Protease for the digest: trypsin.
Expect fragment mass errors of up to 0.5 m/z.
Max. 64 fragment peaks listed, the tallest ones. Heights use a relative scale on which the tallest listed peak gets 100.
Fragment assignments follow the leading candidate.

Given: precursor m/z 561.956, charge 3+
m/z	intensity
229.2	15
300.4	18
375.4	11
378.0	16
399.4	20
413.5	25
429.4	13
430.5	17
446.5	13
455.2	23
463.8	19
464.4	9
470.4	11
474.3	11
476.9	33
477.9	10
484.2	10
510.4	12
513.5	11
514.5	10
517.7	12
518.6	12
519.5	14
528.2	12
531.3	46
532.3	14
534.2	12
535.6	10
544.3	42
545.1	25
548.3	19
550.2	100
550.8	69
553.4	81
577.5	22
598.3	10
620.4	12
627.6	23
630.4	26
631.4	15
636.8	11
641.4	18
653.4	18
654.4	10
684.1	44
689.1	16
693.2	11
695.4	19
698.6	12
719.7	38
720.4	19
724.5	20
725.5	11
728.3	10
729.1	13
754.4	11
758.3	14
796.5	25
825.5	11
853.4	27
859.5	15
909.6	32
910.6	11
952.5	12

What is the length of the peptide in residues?
It has 15 residues.

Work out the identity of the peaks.
229.2 = b(2) | 300.4 = b(3) | 378.0 = b(7)²⁺ | 399.4 = y(3)-H2O | 413.5 = b(8)²⁺ or b(4) | 430.5 = y(7)²⁺ | 510.4 = b(5)-NH3 | 528.2 = b(10)²⁺ | 531.3 = y(4) | 532.3 = y(4)+i | 577.5 = b(11)²⁺ | 630.4 = y(5) | 636.8 = y(11)²⁺ | 641.4 = b(6) | 684.1 = y(12)-H2O²⁺ | 693.2 = y(12)²⁺ | 698.6 = b(13)²⁺ | 719.7 = y(13)-H2O²⁺ | 754.4 = b(7) | 825.5 = b(8) | 859.5 = y(7)

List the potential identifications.
NNALNNIATQVNQNR - 0.99

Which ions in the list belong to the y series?
y4, y5, y7, y11 and y12.